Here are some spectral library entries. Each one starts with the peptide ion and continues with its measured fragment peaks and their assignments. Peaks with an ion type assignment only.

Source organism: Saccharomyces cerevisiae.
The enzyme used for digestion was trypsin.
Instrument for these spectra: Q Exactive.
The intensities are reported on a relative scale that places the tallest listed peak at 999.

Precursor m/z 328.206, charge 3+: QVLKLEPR
70.066 239 imm. P
72.081 222 imm. V
84.045 541 imm. E-H2O
84.081 718 imm. K-NH3
86.097 999 imm. L/I
101.071 115 a1+
101.107 51 imm. K
102.055 120 imm. E
175.118 192 y1+
200.139 44 a2+
210.123 116 b2-H2O+
255.144 46 y2-NH3+
272.171 527 y2+
322.204 70 prec-H2O+++
323.207 73 b3-H2O+
383.202 40 y3-H2O+
401.213 107 y3+
514.297 254 y4+
P(correct): 99%

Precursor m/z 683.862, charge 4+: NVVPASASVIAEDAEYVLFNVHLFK
201.086 144 int. AE
214.117 782 b2+
256.126 152 int. PAS
294.180 136 y2+
313.186 564 b3+
316.112 442 int. AED
327.163 126 int. PASA
407.262 90 y3+
544.318 589 y4+
643.387 114 y5+
757.431 369 y6+
904.492 593 y7+
1017.585 999 y8+
1116.649 386 y9+
1279.719 396 y10+
1408.746 117 y11+
1479.789 102 y12+
P(correct): 99%

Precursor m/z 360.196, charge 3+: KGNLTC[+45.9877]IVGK
84.081 245 imm. K-NH3
86.097 999 imm. L/I
129.102 221 y1-H2O+
130.086 85 y1-NH3+
147.112 126 y1+
186.122 17 b2+
204.134 115 y2+
283.141 35 y5++
300.165 57 b3+
303.202 104 y3+
385.254 19 a4+
396.222 18 b4-NH3+
413.250 17 b4+
565.279 42 y5+
P(correct): 99%

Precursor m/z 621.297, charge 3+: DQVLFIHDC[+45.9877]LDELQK
129.102 238 y1-H2O+
130.086 67 y1-NH3+
147.112 238 y1+
185.165 155 int. VL-CO
213.159 260 int. VL
216.097 40 a2+
226.082 176 b2-H2O+
227.065 305 b2-NH3+
229.117 49 int. LD
233.164 266 int. LF-CO
244.092 999 b2+
251.151 49 int. IH
253.093 61 int. HD
257.160 75 y2-H2O+
258.144 183 y2-NH3+
261.159 260 int. LF
275.170 62 y2+
343.161 165 b3+
360.227 203 int. VLF
388.255 71 y3+
517.298 78 y4+
573.747 369 y9++
632.324 57 y5+
703.823 45 y11++
760.359 97 y12++
809.902 56 y13++
894.404 199 y7+
1009.433 325 y8+
1146.488 366 y9+
1259.561 125 y10+
P(correct): 99%